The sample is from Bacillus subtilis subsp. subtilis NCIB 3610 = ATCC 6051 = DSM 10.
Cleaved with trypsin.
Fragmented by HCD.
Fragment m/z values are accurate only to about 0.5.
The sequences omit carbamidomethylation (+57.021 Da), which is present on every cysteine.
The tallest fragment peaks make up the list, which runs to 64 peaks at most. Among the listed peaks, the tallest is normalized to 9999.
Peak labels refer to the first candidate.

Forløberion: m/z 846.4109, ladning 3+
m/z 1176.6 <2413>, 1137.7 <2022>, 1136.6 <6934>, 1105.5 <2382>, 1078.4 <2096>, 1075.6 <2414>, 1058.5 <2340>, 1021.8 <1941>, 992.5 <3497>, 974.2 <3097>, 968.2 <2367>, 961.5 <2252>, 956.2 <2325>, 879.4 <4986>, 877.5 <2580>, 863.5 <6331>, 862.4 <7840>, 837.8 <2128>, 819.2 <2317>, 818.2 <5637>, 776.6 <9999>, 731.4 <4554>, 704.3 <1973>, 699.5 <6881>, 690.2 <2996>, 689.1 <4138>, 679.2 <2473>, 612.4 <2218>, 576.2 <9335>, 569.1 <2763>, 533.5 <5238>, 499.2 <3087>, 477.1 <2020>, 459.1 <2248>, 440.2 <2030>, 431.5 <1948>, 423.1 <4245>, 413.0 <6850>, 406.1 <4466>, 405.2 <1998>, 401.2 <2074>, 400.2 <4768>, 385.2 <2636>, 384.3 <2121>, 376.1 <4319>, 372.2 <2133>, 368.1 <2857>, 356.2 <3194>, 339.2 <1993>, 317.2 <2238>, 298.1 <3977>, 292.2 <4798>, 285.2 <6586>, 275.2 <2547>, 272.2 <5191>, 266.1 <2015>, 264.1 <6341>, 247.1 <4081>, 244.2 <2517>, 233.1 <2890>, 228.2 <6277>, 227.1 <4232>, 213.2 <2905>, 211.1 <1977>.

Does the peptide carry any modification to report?
Modifications to report: none.

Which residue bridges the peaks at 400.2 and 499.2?
The step is 99.0; valine (V) has residue mass 99.1 and matches it.

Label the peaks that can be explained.
y2 at 272.2, y3 at 400.2, y4 at 499.2, y5 at 612.4, y6 at 699.5, y7 at 862.4, y8 at 961.5, y9 at 1075.6, y10 at 1176.6, y13 2+ at 776.6, b2 at 292.2, b3 at 423.1, b3-H2O at 405.2, b3-NH3 at 406.1, a2 at 264.1

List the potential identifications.
1. QYMYQNGTPYDTNVYSIVKPR, 99%

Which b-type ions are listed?
b2 and b3.